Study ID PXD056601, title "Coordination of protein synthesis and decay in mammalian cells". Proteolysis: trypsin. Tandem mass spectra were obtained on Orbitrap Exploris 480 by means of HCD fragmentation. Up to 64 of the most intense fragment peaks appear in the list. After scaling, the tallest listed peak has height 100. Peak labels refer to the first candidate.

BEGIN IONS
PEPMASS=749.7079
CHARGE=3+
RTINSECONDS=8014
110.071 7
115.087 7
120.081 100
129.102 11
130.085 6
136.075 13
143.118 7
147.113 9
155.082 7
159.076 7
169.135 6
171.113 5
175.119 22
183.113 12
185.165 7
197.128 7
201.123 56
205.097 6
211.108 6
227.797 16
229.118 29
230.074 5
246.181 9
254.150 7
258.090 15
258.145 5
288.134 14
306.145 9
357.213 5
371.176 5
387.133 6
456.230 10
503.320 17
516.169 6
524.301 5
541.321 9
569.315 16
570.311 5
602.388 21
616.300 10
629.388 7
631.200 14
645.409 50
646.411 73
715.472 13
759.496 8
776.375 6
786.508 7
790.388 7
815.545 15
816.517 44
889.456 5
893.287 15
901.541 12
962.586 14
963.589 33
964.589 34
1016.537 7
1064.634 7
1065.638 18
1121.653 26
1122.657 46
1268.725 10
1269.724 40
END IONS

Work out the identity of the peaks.
imm F (120.081); y1-H2O+ (129.102); y1-NH3+ (130.085); y1+ (147.113); b2+ (155.082); y2+ (246.181); b3+ (254.150); int(VSA) (258.145); int(VSAV) (357.213); int(LPC(cam)) (371.176); int(PC(cam)E) (387.133); b5+ (456.230); y5+ (503.320); a6+ (541.321); b6+ (569.315); y6+ (602.388); int(PC(cam)EED) (631.200); y7+ (715.472); y8+ (786.508); y9+ (901.541)

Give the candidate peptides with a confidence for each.
1. GPVMALPC(cam)EEDFDALVSAVVK - 0.99

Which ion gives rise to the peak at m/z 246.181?
m/z 246.181 = y2+; the last 2 residues (VK), charge 1+.

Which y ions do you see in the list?
y1, y2, y5, y6, y7, y8 and y9.

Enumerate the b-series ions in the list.
b2, b3, b5 and b6.

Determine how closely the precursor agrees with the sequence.
The error is +2.5 ppm, given a calculated m/z of 749.7060.